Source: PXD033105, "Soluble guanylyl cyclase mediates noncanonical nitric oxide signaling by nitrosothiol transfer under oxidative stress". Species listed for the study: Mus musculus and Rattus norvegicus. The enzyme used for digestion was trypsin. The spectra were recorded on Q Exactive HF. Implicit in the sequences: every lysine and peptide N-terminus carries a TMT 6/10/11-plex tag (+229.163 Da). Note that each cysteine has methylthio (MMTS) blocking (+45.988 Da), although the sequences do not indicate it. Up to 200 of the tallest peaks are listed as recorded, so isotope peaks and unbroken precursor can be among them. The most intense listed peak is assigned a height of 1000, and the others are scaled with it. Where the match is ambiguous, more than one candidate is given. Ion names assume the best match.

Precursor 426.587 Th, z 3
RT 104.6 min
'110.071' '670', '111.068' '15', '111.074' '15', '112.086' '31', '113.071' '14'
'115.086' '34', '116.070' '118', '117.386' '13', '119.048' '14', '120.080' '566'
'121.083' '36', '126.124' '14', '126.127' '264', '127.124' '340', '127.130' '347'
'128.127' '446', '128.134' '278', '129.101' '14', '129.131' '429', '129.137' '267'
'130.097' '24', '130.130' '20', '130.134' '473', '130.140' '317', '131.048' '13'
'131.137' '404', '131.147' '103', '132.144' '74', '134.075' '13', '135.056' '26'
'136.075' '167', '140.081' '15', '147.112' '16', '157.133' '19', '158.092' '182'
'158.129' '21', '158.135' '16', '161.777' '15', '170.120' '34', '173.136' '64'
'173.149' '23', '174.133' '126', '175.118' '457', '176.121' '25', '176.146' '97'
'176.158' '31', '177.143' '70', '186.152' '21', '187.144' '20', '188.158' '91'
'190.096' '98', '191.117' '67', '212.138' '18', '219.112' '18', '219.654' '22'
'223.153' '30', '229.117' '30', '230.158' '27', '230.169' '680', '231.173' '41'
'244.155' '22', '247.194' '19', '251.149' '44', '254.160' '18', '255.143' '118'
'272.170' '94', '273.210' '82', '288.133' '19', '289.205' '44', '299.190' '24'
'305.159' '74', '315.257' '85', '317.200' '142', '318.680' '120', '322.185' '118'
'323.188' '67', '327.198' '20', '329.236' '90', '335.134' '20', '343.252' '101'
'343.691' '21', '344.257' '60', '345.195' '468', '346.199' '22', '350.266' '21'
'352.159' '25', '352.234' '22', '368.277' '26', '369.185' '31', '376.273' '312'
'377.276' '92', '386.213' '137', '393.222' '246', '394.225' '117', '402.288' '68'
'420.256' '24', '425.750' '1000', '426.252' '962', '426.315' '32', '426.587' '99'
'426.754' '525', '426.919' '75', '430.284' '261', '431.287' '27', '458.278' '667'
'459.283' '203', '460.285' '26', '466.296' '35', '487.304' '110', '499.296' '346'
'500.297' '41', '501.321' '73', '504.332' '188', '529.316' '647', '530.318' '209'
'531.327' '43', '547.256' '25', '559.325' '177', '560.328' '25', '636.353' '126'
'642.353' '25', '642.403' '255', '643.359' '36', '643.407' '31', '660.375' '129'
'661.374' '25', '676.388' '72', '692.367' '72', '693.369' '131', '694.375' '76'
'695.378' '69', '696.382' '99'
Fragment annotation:
y1	175.118
y2	272.170
y3	386.213
y4	499.296
y5	636.353
y5^2+	318.680
b1	345.195
b2	458.278
b3	529.316
b4	642.403
y1-NH3	158.092
y2-H2O	254.160
y2-NH3	255.143
y3-NH3	369.185
a1	317.200
a2	430.284
a3	501.321
p^3+	426.587
int(LH-CO)	223.153
int(LH)	251.149
int(ALH)	322.185
imm H	110.071
imm R-NH3	112.086
cleaved tag	230.169
reporter ion	126.124
reporter ion	126.127
reporter ion	127.124
reporter ion	127.130
reporter ion	128.127
reporter ion	128.134
reporter ion	129.131
reporter ion	129.137
reporter ion	130.130
reporter ion	130.134
reporter ion	130.140
reporter ion	131.137
reporter ion	131.147
imm H M+1	111.074
y1 M+1	176.121
cleaved tag M+1	231.173
b1 M+1	346.199
p^3+ M+1	426.919
a2 M+1	431.287
b2 M+1	459.283
b2 M+2	460.285
y4 M+1	500.297
b3 M+1	530.318
b3 M+2	531.327
b4 M+1	643.407
Proposed sequence: DIALHLNPR [75%]; alternatively DIALHINPR [25%]